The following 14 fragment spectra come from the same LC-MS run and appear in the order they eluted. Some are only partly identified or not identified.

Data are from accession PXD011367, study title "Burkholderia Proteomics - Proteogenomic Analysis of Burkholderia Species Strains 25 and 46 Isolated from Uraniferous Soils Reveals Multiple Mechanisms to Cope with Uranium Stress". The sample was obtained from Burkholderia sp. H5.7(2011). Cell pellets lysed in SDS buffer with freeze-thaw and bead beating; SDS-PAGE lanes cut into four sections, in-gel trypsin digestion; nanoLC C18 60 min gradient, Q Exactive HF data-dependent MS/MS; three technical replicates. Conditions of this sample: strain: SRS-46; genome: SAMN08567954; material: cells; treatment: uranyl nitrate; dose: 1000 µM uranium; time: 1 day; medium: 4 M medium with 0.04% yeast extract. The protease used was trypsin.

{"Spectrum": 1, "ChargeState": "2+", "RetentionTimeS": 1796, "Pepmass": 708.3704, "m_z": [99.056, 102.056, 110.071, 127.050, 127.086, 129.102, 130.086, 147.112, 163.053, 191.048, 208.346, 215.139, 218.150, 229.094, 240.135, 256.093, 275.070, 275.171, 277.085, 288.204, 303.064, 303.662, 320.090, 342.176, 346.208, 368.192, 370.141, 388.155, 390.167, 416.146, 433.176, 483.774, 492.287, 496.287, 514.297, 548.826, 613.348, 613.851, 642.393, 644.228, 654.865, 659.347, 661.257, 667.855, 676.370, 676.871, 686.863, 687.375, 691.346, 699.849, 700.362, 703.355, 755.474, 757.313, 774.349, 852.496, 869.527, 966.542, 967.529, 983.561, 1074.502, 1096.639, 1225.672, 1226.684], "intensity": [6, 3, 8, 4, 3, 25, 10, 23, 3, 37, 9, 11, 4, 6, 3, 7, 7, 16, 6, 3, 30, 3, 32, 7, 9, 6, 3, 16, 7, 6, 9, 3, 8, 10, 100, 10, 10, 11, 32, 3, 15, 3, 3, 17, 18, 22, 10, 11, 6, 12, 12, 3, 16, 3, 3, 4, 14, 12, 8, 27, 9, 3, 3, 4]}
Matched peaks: 147.11 y1, 218.15 y2, 275.17 y3, 346.21 y4, 514.30 y6, 642.39 y7, 755.47 y8, 869.53 y9, 983.56 y10, 492.29 y10²⁺, 1096.64 y11, 548.83 y11²⁺, 1225.67 y12, 613.35 y12²⁺, 191.05 b1, 320.09 b2, 433.18 b3, 661.26 b5, 774.35 b6, 129.10 y1-H2O, 130.09 y1-NH3, 852.50 y9-NH3, 966.54 y10-NH3, 483.77 y10-NH3²⁺, 256.09 b2-CH4SO, 644.23 b5-NH3, 757.31 b6-NH3, 163.05 a1, 676.37 parent-CH4SO²⁺, 699.85 parent-NH3²⁺, 229.09 internal NN, 240.14 internal PAA, 342.18 internal LNN, 368.19 internal PAAGA, 102.06 imm E, 613.85 y12²⁺ iso1, 676.87 parent-CH4SO²⁺ iso1, 1226.68 y12 iso1
Assignment: (carb)-M(ox)ELNNLKPAAGAK, good, 90%

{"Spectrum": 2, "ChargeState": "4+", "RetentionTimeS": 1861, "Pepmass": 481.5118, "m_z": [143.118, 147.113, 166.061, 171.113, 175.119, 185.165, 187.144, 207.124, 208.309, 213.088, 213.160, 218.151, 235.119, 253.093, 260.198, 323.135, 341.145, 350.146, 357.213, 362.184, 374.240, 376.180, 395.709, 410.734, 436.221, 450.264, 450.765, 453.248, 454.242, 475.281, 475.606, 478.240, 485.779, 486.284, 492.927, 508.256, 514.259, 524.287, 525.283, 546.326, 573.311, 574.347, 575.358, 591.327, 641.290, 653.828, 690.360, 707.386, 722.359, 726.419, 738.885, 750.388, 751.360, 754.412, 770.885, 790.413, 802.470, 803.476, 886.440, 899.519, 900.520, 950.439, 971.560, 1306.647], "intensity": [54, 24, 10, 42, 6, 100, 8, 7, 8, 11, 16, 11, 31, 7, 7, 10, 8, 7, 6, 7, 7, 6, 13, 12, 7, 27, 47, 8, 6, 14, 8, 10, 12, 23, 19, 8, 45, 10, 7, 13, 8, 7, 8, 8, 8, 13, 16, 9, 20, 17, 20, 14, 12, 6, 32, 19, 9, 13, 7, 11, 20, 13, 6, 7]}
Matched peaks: 147.11 y1, 260.20 y2, 374.24 y3, 546.33 y5, 790.41 y7, 395.71 y7²⁺, 950.44 y8, 1306.65 y11, 653.83 y11²⁺, 436.22 y11³⁺, 722.36 y12²⁺, 770.89 y13²⁺, 514.26 y13³⁺, 213.16 b2, 357.21 y3-NH3, 726.42 y7-CH4SO, 886.44 y8-CH4SO, 690.36 y12-CH4SO²⁺, 738.89 y13-CH4SO²⁺, 185.17 a2, 591.33 internal PHD(me)KV, 751.36 internal PHD(me)KVC(cam)
Assignment: LVAVPHD(me)KVC(cam)PM(ox)TANLK, fair, 70%; or LVAVPHDK(me)VC(cam)PM(ox)TANLK, speculative, 20%
Too few site-determining ions to place the modification firmly.

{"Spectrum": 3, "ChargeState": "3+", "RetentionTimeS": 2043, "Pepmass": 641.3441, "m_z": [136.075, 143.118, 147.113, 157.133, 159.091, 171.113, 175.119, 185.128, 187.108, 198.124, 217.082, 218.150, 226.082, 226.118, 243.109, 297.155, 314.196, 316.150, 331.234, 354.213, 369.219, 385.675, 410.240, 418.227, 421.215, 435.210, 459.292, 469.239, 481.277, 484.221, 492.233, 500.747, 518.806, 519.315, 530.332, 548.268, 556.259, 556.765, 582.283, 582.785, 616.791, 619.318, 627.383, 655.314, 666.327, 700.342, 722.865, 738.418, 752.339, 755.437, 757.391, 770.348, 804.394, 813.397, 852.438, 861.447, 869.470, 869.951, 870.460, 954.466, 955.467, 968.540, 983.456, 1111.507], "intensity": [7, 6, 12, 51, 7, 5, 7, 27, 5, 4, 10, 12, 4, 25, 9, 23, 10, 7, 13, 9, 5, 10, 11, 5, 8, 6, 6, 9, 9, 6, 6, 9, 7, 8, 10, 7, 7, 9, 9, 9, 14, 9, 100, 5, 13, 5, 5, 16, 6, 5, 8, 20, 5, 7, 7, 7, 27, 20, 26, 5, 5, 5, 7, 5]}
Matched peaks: 147.11 y1, 218.15 y2, 331.23 y3, 459.29 y4, 530.33 y5, 627.38 y6, 314.20 y6²⁺, 755.44 y7, 185.13 b2, 410.24 b4, 738.42 y7-NH3, 619.32 y11-H2O²⁺, 418.23 b7-H2O²⁺, 157.13 a2, 198.12 internal PQ-CO, 226.12 internal PQ, 243.11 internal NQ, 297.16 internal APQ, 354.21 internal PQK, 481.28 internal PAQLA, 159.09 imm W
Assignment: LAPQKD(me)WEANQPAQLAK, tentative, 45%; or LAPQKDWE(me)ANQPAQLAK, speculative, 30%; or LAPQK(me)DWEANQPAQLAK, speculative, 15%
Too few site-determining ions to place the modification firmly.

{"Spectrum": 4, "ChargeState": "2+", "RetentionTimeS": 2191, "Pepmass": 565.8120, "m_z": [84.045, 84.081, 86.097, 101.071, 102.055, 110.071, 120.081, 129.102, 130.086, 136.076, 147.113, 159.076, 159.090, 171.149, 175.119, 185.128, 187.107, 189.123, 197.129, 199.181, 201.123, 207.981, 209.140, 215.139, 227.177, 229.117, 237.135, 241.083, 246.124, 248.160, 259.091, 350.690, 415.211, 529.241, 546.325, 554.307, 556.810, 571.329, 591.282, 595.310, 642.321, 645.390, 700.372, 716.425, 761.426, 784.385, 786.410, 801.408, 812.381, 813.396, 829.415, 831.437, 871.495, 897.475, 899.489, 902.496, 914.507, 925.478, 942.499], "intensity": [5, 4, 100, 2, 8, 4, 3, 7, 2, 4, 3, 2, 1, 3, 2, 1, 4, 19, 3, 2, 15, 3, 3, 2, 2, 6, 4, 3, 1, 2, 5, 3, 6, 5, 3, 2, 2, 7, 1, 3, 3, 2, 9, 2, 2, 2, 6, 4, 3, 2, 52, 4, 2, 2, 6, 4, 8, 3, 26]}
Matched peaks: 189.12 y2, 571.33 b5, 700.37 b6, 350.69 b6²⁺, 829.42 b7, 415.21 b7²⁺, 942.50 b8, 899.49 y8-H2O, 554.31 b5-NH3, 812.38 b7-NH3, 925.48 b8-NH3, 914.51 a8, 556.81 parent-H2O²⁺, 187.11 internal SV, 199.18 internal IL-CO, 201.12 internal VE-CO, 227.18 internal IL, 229.12 internal VE, 241.08 internal EE-H2O, 259.09 internal EE, 84.05 imm E-H2O, 86.10 imm L/I, 102.06 imm E
Assignment: RGK(carb)SVEEILG, speculative, 35%

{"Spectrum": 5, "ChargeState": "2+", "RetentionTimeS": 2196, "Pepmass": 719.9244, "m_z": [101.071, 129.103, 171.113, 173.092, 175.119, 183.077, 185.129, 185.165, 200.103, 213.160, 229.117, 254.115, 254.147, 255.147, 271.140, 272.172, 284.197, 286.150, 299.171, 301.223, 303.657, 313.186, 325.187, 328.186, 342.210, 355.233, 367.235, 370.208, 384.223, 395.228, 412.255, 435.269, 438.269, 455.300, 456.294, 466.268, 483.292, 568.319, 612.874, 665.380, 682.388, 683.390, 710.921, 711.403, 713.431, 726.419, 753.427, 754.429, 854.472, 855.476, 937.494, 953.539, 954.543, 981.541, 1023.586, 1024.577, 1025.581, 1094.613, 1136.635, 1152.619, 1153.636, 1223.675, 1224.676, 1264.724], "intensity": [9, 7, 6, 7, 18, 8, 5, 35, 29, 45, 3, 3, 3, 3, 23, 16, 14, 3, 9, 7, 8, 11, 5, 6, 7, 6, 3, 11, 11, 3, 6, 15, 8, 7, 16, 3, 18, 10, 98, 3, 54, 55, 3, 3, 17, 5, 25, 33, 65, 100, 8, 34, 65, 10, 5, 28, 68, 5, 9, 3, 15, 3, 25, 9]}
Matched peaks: 175.12 y1, 272.17 y2, 456.29 y4, 682.39 y6, 753.43 y7, 854.47 y8, 953.54 y9, 1024.58 y10, 1223.68 y12, 213.16 b2, 284.20 b3, 412.26 b4, 483.29 b5, 255.15 y2-NH3, 395.23 b4-NH3, 466.27 b5-NH3, 185.17 a2, 455.30 a5, 271.14 internal AQA, 299.17 internal QAV, 313.19 internal LAQ, 370.21 internal AQAV, 384.22 internal LAQA, 101.07 imm Q, 683.39 y6 iso1, 754.43 y7 iso1, 855.48 y8 iso1, 954.54 y9 iso1, 1025.58 y10 iso1, 1224.68 y12 iso1
Assignment: VLAQAVTAPEALPR via the M+3 peak, firm, 99%

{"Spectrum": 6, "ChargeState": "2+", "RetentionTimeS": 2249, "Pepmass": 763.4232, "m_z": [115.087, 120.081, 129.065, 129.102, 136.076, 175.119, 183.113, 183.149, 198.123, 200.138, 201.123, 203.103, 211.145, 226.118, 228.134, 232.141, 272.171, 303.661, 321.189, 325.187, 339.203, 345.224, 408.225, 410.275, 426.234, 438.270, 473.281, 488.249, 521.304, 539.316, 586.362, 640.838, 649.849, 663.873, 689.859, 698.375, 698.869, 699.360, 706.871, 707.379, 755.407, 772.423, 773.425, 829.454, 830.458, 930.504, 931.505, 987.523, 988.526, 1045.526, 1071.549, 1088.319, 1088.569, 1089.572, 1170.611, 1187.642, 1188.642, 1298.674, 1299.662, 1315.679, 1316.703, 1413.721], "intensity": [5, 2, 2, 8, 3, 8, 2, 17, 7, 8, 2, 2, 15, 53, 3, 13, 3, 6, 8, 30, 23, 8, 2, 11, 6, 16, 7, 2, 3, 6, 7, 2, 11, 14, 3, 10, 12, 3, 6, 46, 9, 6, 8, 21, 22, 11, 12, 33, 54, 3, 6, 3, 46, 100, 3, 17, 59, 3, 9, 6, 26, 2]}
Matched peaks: none
Assignment: unknown

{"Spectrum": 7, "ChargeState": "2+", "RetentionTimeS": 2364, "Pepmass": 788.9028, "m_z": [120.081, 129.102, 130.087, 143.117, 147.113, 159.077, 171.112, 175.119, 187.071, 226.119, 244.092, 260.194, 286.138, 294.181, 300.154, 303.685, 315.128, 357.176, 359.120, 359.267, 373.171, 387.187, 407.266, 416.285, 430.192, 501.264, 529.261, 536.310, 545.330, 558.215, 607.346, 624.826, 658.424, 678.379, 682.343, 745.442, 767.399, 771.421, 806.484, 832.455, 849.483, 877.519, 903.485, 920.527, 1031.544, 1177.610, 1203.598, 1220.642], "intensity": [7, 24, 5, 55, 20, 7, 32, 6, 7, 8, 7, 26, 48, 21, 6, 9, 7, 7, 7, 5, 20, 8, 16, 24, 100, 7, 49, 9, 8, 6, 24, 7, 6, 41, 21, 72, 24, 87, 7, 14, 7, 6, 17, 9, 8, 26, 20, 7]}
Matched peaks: 147.11 y1, 294.18 y2, 407.27 y3, 536.31 y4, 607.35 y5, 678.38 y6, 849.48 y7, 920.53 y8, 1220.64 y11, 171.11 b2, 286.14 b3, 357.18 b4, 129.10 y1-H2O, 130.09 y1-NH3, 832.46 y7-NH3, 903.49 y8-NH3, 1031.54 y9-NH3, 1203.60 y11-NH3, 143.12 a2, 244.09 internal DAG, 315.13 internal DQA, 359.12 internal DAGD, 120.08 imm F
Assignment: AVDAGDQAK(carb)AAELFK, good, 90%

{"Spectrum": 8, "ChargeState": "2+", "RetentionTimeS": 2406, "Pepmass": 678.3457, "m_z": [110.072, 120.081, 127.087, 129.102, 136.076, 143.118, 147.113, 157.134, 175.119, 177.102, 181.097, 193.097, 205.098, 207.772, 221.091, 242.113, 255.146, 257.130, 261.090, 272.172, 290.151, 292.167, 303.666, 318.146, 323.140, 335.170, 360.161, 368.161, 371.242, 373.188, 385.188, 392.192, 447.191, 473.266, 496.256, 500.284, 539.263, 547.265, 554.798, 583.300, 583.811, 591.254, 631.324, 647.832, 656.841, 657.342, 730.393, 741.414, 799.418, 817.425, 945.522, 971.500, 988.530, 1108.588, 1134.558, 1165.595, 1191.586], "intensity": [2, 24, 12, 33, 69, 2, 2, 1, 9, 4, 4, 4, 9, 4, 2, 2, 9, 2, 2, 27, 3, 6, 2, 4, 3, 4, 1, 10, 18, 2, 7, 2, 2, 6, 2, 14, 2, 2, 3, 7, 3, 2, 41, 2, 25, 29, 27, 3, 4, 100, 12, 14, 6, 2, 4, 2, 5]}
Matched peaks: none
Assignment: unknown

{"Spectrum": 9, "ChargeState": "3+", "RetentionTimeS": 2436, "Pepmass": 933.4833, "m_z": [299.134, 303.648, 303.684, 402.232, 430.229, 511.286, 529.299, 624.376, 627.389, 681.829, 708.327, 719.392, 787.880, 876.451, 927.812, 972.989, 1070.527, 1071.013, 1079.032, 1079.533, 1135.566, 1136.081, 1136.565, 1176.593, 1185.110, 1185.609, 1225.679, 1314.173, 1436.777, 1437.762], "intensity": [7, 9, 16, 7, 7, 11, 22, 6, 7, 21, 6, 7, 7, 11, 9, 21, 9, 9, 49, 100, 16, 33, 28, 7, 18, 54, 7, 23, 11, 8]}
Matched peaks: 627.39 y6, 1436.78 y14, 972.99 y19²⁺, 1079.03 y21²⁺, 1135.57 y22²⁺, 1185.11 y23²⁺, 430.23 b5, 529.30 b6, 681.83 b14²⁺, 787.88 b16²⁺, 1070.53 y21-NH3²⁺, 1176.59 y23-NH3²⁺, 299.13 b4-H2O, 511.29 b6-H2O, 624.38 b7-H2O, 402.23 a5, 927.81 parent-NH3³⁺, 1079.53 y21²⁺ iso1
Assignment: TASGIVIPDAAAEKPDQGEVLAIGPGKR + a calcium ion in place of two protons (+37.947 Da) (site open), tentative, 40%

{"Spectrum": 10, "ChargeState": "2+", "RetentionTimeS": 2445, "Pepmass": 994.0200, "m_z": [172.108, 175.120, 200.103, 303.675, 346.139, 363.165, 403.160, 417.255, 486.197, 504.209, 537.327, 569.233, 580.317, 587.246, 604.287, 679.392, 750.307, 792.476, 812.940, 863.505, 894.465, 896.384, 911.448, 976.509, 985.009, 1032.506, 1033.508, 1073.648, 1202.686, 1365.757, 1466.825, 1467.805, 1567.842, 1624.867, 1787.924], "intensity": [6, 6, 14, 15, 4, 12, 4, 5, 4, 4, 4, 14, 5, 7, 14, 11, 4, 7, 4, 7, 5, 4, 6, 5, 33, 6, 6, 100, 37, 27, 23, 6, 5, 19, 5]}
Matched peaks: none
Assignment: no reliable match

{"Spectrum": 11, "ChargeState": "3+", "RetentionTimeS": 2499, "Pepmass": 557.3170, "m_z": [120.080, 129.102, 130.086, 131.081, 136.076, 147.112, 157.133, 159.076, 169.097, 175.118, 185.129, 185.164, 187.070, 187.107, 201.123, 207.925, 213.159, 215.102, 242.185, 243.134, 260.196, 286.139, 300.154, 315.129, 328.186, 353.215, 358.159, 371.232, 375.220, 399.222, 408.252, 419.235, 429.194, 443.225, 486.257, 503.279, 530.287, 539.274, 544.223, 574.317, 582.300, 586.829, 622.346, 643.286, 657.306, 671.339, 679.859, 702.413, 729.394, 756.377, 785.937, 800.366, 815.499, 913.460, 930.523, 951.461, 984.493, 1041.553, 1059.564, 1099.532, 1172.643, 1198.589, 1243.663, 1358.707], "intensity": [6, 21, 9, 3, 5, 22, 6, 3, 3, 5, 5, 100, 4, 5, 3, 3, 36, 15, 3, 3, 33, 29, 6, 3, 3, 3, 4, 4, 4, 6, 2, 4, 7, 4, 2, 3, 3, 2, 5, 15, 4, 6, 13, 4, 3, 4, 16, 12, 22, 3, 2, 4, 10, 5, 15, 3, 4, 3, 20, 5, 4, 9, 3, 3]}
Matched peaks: none
Assignment: none found

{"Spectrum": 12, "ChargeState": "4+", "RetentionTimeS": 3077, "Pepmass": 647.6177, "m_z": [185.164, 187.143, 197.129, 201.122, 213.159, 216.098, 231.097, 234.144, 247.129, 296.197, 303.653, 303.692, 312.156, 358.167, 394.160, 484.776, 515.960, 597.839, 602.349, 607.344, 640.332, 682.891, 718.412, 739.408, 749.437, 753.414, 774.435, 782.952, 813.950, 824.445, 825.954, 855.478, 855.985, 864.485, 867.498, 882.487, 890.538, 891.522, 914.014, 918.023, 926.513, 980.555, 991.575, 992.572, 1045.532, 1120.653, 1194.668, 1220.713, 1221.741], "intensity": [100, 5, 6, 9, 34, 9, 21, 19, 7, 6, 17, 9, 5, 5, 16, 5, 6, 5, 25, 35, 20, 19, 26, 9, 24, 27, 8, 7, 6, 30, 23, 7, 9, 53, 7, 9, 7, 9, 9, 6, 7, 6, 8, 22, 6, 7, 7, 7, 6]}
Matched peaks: 234.14 y2, 602.35 y6, 867.50 y8, 1194.67 y11, 597.84 y11²⁺, 682.89 y13²⁺, 640.33 b7, 739.41 b8
Assignment: APVDVTGVALAQ(deam)VAVDVLKHPTVASK via the M+1 peak, tentative, 45%; or APVDVTGVALAQVAVDVLKHPTVASK via the M+2 peak, speculative, 35%
Either deamidation, or the instrument picked a heavier isotope.

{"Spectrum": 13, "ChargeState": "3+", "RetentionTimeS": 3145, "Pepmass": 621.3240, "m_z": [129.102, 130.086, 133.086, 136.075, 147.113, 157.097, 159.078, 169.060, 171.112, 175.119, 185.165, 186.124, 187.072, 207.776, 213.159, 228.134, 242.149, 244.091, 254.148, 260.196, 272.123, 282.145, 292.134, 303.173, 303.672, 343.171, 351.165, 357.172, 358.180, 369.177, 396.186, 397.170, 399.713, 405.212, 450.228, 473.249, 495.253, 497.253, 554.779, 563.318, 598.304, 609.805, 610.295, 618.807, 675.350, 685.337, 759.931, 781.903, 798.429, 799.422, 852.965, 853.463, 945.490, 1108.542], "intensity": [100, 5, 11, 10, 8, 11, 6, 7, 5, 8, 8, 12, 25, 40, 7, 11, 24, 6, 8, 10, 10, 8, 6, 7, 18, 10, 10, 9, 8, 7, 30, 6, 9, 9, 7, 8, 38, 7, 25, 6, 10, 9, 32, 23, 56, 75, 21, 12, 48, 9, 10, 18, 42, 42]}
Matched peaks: 175.12 y1, 303.17 y3, 497.25 y4, 598.30 y5, 685.34 y6, 343.17 y6²⁺, 798.43 y7, 399.71 y7²⁺, 945.49 y8, 473.25 y8²⁺, 1108.54 y9, 554.78 y9²⁺, 618.81 y10²⁺, 675.35 y11²⁺, 781.90 y13²⁺, 187.07 b2, 609.81 y10-H2O²⁺, 610.30 y10-NH3²⁺, 169.06 b2-H2O, 282.15 b3-H2O, 396.19 b4-H2O, 397.17 b4-NH3, 495.25 b5-H2O, 159.08 a2, 171.11 internal GL, 185.17 internal VL-CO, 213.16 internal VL, 228.13 internal LN, 242.15 internal LQ, 405.21 internal LQY, 136.08 imm Y
Assignment: EGLNVLQYFISTH(cam)GAR, fair, 75%

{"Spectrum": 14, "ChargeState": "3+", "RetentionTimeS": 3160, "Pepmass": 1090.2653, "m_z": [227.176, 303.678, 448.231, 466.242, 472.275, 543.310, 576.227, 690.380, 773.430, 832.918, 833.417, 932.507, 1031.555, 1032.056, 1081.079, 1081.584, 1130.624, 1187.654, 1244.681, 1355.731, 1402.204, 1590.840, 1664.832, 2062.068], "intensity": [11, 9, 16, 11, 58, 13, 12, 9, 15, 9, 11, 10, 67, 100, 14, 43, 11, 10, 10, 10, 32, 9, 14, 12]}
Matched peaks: 543.31 y5, 690.38 y6, 932.51 y18²⁺, 2062.07 y20, 1031.56 y20²⁺, 1081.08 y21²⁺, 1130.62 y22²⁺, 1244.68 y24²⁺, 227.18 b2, 472.28 b5, 1187.65 b12-H2O, 1032.06 y20²⁺ iso1, 1081.58 y21²⁺ iso1
Assignment: LLTGSSGYDIVVPTSNYAGKQIAAGIFAPLDK via the M+2 peak, good, 90%